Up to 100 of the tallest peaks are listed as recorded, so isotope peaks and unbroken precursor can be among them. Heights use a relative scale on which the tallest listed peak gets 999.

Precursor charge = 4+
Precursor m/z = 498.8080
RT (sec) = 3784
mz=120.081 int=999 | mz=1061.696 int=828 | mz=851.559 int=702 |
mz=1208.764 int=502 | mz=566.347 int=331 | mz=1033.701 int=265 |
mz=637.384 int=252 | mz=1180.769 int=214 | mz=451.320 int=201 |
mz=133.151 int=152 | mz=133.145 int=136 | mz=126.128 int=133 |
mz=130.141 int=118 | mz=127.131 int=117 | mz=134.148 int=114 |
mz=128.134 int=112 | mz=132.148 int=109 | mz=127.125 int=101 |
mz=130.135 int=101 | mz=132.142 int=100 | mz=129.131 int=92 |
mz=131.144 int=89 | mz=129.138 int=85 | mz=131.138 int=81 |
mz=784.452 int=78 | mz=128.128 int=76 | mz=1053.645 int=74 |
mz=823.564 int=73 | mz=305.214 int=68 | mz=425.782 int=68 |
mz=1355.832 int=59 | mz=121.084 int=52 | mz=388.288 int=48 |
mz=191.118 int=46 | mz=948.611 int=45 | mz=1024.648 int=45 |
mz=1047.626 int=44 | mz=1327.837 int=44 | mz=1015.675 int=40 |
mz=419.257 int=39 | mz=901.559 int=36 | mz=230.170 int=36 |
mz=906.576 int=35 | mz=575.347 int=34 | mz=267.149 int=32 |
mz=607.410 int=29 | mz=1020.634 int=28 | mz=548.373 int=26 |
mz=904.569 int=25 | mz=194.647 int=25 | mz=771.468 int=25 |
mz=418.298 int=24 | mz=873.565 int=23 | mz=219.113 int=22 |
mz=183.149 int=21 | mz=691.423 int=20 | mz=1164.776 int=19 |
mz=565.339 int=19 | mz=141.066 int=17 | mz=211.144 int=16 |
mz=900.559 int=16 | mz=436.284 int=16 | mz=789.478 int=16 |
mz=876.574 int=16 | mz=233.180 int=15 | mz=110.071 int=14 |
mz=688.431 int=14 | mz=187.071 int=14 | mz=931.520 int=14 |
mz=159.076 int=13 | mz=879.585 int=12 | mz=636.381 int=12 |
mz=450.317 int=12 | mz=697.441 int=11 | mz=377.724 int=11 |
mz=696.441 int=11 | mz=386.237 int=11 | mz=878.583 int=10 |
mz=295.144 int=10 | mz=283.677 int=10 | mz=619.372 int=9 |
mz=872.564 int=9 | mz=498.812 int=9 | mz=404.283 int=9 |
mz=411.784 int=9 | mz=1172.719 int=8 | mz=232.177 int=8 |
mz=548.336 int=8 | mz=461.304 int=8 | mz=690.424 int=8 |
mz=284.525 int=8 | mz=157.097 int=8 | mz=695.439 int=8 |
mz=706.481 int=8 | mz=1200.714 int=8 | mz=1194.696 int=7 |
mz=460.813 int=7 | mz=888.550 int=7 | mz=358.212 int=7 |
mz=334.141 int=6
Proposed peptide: (tmtpro)-NK(tmtpro)PLFFADK(tmtpro)
Conf.: confident
Lower-ranked matches: none close
Modified residues: a TMTpro tag on the N-terminus, a TMTpro tag on K2 and a TMTpro tag on K9
Molecular formula: C76[13C]21H153N15[15N]6O22
Neutral mass: 1991.203 Da
Order not fixed by the main ion series: none
Assigned peaks:
- immonium F, 120.081
- immonium F isotope, 121.084
- reporter, 126.128
- reporter, 127.125
- reporter, 127.131
- reporter, 128.128
- reporter, 128.134
- reporter, 129.131
- reporter, 129.138
- reporter, 130.135
- reporter, 130.141
- reporter, 131.138
- reporter, 131.144
- reporter, 132.142
- reporter, 132.148
- reporter, 133.145
- reporter, 133.151
- reporter, 134.148
- int(AD-CO), 159.076
- int(PL-CO), 183.149
- int(AD), 187.071
- int(FA-CO), 191.118
- int(PL), 211.144
- int(FA), 219.113
- int(FF-CO), 267.149
- y2++, 283.677
- int(FF), 295.144
- whole tag, 305.214
- int(FAD), 334.141
- int(PLF), 358.212
- b1, 419.257
- y1, 451.320
- y2-H2O, 548.336
- y2, 566.347
- y3-H2O, 619.372
- y3, 637.384
- y4, 784.452
- a2, 823.564
- b2, 851.559
- y5, 931.520
- b3, 948.611
- a4, 1033.701
- b4, 1061.696
- a5, 1180.769
- b5, 1208.764
- a6, 1327.837
- b6, 1355.832

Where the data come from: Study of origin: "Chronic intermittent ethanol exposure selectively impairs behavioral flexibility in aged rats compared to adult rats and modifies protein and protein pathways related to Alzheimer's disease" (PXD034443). Organism of origin: Rattus norvegicus. Proteolysis: trypsin. The mass spectrometer was Q Exactive HF.